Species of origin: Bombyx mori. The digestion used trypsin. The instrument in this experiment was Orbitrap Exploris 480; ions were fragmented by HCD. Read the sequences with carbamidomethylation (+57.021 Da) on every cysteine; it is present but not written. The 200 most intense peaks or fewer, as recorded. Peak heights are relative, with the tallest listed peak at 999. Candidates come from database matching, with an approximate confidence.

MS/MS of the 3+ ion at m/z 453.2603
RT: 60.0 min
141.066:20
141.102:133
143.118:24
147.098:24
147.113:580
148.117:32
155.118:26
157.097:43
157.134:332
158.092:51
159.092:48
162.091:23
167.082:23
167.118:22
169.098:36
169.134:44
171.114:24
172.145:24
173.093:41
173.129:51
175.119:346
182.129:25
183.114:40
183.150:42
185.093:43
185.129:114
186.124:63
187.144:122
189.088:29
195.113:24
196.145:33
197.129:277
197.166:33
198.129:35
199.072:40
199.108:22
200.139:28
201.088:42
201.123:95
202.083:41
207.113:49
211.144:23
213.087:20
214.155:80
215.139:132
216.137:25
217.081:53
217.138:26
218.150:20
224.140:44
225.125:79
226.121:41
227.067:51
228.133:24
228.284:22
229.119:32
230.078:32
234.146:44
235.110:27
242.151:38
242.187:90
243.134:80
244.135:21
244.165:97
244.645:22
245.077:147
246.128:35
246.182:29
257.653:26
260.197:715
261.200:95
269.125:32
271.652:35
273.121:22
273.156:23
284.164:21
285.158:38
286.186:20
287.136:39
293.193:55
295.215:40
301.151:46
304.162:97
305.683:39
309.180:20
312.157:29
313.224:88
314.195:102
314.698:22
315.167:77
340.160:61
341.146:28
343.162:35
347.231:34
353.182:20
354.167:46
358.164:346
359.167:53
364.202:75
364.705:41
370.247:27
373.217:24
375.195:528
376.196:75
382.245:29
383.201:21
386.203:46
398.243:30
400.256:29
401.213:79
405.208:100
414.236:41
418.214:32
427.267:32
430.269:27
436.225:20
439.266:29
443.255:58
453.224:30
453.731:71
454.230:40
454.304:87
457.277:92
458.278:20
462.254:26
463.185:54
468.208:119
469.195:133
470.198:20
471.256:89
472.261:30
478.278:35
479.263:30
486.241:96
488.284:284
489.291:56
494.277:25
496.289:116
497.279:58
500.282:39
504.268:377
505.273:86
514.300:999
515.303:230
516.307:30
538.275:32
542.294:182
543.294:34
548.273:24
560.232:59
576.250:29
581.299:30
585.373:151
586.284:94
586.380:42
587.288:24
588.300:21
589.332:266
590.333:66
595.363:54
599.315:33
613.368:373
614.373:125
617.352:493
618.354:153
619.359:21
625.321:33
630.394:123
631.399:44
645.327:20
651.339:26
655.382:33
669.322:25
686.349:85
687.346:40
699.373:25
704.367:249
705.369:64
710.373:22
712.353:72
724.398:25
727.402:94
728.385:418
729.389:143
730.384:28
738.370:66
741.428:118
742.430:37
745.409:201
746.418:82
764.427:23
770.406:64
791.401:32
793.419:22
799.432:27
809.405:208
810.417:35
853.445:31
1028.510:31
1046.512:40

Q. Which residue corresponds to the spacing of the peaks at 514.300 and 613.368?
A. Taking the difference yields 99.068, in agreement with valine (V), residue mass 99.068.

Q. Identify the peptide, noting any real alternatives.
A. KALSGGVQIEDLK
Match probability: 0.99

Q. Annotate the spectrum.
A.
ion	m/z
y1+	147.113
y2+	260.197
y4+	504.268
y5+	617.352
y5++	309.180
y6+	745.409
b2+	200.139
b3+	313.224
b4+	400.256
b5+	457.277
b6+	514.300
b6++	257.653
b7+	613.368
b8+	741.428
y2-H2O+	242.187
y6-H2O+	727.402
y6-NH3+	728.385
y6-H2O++	364.202
y9-NH3++	471.256
b2-H2O+	182.129
b2-NH3+	183.114
b3-H2O+	295.215
b4-H2O+	382.245
b5-H2O+	439.266
b6-H2O+	496.289
b7-H2O+	595.363
b8-NH3+	724.398
a2+	172.145
a7+	585.373
GV internal	157.097
AL-CO internal	157.134
LS-CO internal	173.129
AL internal	185.129
LS internal	201.123
SGG internal	202.083
QI-CO internal	214.155
IE-CO internal	215.139
ED-CO internal	217.081
IE-H2O internal	225.125
ED-H2O internal	227.067
VQ internal	228.133
DL internal	229.119
QI internal	242.151
IE internal	243.134
ED internal	245.077
GVQ internal	285.158
SGGV internal	301.151
LSGG internal	315.167
IED internal	358.164
GVQI internal	398.243
y1+ iso1	148.117
IE internal iso1	244.135
y2+ iso1	261.200
IED internal iso1	359.167
y6-H2O++ iso1	364.705
b5+ iso1	458.278
y4+ iso1	505.273
b6+ iso1	515.303
b6+ iso2	516.307
a7+ iso1	586.380
b7+ iso1	614.373
y5+ iso1	618.354
y5+ iso2	619.359
y6-NH3+ iso1	729.389
b8+ iso1	742.430
y6+ iso1	746.418

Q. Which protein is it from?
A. FK506-binding protein (FKBP45, Q4JI71), residues 292 to 304.

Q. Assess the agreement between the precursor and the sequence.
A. The theoretical m/z is 453.2610, which gives an error of -1.6 ppm.

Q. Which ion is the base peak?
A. The ion observed at m/z 514.300 is b6+. It represents the first 6 residues (KALSGG), charge 1+.

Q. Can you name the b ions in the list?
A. b2, b3, b4, b5, b6, b7 and b8.